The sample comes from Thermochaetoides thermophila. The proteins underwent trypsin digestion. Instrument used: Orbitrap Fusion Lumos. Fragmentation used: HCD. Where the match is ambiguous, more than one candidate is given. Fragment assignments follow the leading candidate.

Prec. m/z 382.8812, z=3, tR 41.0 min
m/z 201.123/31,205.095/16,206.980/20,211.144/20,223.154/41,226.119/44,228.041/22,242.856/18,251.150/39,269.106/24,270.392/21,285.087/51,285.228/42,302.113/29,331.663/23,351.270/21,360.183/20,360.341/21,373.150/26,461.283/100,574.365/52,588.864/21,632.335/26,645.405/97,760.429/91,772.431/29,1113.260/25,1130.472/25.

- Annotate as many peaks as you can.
  461.283 is y4, 574.365 is y5, 645.405 is y6, 760.429 is y7, 201.123 is b2, 373.150 is internal WDA

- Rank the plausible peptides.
  * SIWDALTGRK (0.99)

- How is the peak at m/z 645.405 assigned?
  m/z 645.405 corresponds to y6, i.e. the last 6 residues (ALTGRK), charge 1+.